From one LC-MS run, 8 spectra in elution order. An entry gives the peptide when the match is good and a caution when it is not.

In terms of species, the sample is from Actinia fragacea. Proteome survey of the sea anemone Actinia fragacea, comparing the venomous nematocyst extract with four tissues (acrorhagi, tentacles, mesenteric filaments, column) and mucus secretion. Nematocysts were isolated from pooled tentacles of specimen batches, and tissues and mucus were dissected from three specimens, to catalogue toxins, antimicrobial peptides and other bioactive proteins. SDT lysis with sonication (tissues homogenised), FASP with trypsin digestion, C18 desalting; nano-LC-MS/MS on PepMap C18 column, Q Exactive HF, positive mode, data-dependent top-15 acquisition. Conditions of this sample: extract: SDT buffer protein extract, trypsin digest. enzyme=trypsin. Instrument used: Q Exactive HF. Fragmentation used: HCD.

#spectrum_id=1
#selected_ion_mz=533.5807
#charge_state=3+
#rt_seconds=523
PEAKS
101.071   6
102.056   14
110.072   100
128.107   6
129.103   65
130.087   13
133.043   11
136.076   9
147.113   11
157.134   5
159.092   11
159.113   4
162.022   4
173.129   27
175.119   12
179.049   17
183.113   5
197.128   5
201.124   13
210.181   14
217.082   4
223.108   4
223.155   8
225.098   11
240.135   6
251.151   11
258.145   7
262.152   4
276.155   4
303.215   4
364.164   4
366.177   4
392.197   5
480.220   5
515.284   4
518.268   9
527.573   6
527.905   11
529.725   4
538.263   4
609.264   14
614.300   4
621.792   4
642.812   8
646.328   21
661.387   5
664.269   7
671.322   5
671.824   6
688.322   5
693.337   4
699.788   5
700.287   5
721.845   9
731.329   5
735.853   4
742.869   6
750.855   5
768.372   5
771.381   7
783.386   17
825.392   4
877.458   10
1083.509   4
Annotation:
175.119: y1
262.152: y2
518.268: y4
646.328: y5
783.386: y6
392.197: y6++
1083.509: y8
731.329: y11++
225.098: b2
527.573: precursor-H2O+++
527.905: precursor-NH3+++
101.071: Imm-Q
110.072: Imm-H
136.076: Imm-Y
159.092: Imm-W
Interpretation: HSYQNWHQQQSR
Estimated probability: 0.95
Share of listed intensity explained: 36% | Bonds covered: 8 of 11 | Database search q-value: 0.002 | Protein: N-acetylglucosamine-1-phosphotransferase subunits alpha/beta (LOC116287560, A0A6P8H127) | Position in protein: 514-525

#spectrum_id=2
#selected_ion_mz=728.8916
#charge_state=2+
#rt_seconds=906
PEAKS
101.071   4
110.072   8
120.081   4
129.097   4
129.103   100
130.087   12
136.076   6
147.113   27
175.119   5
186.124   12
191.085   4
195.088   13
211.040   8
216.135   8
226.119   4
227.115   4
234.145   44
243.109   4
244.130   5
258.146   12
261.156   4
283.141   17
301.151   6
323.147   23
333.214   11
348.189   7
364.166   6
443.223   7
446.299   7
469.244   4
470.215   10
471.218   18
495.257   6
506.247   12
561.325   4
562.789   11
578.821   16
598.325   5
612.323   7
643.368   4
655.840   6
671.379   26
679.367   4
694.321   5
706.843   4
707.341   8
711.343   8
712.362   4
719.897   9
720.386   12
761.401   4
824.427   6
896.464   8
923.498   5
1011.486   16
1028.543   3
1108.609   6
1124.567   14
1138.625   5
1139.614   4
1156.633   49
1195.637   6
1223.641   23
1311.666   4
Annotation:
147.113: y1
234.145: y2
333.214: y3
446.299: y4
561.325: y5
1156.633: y10
578.821: y10++
671.379: y12++
301.151: b3
896.464: b8
1011.486: b9
506.247: b9++
1124.567: b10
562.789: b10++
1223.641: b11
612.323: b11++
655.840: b12++
129.103: y1-H2O
130.087: y1-NH3
216.135: y2-H2O
1138.625: y10-H2O
1139.614: y10-NH3
283.141: b3-H2O
1195.637: a11
720.386: precursor-NH3++
186.124: internal GK
711.343: internal PLNRDD
Interpretation: DGKPLNRDDIVSK
Estimated probability: 0.98
Share of listed intensity explained: 66% | Bonds covered: 7 of 12 | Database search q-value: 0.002 | Protein: Deleted in malignant brain tumors 1 protein-like (LOC116299620, A0A6P8IDD0) | Position in protein: 1538-1550

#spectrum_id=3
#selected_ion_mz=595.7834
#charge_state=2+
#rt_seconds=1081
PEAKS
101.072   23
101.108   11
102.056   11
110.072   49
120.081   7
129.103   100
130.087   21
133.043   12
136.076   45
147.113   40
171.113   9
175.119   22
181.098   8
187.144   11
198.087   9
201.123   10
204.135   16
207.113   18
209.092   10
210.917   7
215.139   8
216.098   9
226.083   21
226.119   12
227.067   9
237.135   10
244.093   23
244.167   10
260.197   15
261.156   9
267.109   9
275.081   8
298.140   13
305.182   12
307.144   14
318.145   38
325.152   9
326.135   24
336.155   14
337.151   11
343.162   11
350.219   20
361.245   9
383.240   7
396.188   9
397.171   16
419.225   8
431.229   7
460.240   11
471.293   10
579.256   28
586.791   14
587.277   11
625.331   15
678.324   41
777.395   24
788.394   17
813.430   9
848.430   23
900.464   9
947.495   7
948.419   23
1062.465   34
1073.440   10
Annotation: -
Interpretation: unidentified

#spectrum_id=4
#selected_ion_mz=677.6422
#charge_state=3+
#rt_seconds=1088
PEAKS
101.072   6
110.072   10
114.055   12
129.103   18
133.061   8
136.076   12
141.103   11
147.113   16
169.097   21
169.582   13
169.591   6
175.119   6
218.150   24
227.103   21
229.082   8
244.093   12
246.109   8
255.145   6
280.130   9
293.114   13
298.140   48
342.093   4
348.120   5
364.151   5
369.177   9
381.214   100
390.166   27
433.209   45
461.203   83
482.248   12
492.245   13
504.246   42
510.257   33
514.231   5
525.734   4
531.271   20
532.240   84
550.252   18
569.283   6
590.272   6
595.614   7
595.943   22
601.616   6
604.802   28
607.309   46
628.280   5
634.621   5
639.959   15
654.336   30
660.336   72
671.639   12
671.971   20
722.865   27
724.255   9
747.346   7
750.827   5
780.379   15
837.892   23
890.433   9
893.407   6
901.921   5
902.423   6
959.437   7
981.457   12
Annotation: -
Interpretation: not identified

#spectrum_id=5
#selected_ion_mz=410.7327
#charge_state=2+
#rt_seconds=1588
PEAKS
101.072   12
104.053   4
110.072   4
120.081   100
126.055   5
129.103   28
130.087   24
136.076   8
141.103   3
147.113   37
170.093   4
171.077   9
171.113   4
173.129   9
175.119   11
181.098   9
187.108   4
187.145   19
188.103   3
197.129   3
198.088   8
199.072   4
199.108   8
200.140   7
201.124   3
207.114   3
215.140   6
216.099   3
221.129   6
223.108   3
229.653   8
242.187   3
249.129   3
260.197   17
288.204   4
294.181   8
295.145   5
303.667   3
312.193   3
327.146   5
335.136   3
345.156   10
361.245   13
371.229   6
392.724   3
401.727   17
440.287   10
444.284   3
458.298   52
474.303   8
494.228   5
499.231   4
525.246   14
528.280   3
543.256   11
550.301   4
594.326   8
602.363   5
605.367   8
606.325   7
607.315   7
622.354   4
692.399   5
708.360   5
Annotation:
147.113: y1
260.197: y2
606.325: y5
303.667: y5++
215.140: b2
129.103: y1-H2O
130.087: y1-NH3
242.187: y2-H2O
197.129: b2-H2O
543.256: b5-H2O
187.145: a2
401.727: precursor-H2O++
104.053: Imm-M
Interpretation: TLTMNLK
Estimated probability: 0.25

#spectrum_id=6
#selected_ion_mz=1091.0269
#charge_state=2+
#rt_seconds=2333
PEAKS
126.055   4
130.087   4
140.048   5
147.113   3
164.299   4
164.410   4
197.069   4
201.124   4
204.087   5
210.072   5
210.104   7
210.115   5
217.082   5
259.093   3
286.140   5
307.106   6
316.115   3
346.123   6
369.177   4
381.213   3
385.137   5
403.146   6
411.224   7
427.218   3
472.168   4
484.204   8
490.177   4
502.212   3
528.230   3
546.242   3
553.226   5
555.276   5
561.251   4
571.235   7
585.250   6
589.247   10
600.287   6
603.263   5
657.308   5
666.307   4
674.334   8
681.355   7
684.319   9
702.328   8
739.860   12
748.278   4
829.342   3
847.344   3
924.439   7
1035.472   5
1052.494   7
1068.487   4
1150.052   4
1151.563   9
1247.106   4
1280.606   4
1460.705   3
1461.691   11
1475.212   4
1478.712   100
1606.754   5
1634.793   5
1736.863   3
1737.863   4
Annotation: -
Interpretation: unidentified

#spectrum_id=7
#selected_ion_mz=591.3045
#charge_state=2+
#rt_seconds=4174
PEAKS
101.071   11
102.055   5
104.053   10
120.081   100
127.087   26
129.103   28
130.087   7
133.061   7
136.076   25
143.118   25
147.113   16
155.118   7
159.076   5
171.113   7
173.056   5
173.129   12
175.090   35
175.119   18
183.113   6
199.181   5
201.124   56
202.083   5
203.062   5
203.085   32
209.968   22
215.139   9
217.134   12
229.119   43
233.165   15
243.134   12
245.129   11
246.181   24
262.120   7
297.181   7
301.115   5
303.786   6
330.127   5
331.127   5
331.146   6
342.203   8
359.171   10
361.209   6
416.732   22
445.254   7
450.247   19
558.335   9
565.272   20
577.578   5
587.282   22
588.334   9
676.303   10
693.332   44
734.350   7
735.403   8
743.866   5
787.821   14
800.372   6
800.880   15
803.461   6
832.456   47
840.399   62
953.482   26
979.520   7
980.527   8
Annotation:
147.113: y1
246.181: y2
361.209: y3
588.334: y5
735.403: y6
832.456: y7
416.732: y7++
979.520: y8
203.085: b2
129.103: y1-H2O
130.087: y1-NH3
175.090: a2
359.171: internal PFN
587.282: internal PFNLD
104.053: Imm-M
120.081: Imm-F
980.527: y8 isotope
Interpretation: AMFPFNLDVK
Estimated probability: 0.95
Share of listed intensity explained: 37% | Bonds covered: 7 of 9 | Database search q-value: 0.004 | Protein: VPS10 domain-containing receptor SorCS1-like (LOC116287099, A0A6P8HAP6) | Position in protein: 330-339

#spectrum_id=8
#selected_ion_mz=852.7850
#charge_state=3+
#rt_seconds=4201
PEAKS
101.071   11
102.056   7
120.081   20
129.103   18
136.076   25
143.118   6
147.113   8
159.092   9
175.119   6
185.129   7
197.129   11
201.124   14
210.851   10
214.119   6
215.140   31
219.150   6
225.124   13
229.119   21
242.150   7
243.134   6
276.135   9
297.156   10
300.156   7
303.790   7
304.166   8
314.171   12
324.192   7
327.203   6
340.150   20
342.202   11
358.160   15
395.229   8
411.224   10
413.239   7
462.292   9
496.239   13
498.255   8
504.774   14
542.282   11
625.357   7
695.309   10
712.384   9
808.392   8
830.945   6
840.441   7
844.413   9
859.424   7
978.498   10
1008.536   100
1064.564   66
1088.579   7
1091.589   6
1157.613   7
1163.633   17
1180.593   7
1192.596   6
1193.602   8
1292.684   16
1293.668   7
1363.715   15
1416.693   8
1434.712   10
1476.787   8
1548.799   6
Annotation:
147.113: y1
462.292: y4
625.357: y5
712.384: y6
840.441: y7
1008.536: y9
504.774: y9++
1157.613: y21++
243.134: b2
358.160: b3
1548.799: b14
129.103: y1-H2O
1434.712: y13-NH3
1091.589: y20-NH3++
225.124: b2-H2O
340.150: b3-H2O
496.239: b5-H2O
102.056: a1
215.140: a2
297.156: internal PAQ
101.071: Imm-Q
136.076: Imm-Y
Interpretation: EIDVGILLHDSENIPAQSYTTLK
Estimated probability: 0.90
Share of listed intensity explained: 44% | Bonds covered: 8 of 22 | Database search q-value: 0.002 | Protein: Uncharacterized protein LOC116307834 (LOC116307834, A0A6P8J886) | Position in protein: 855-877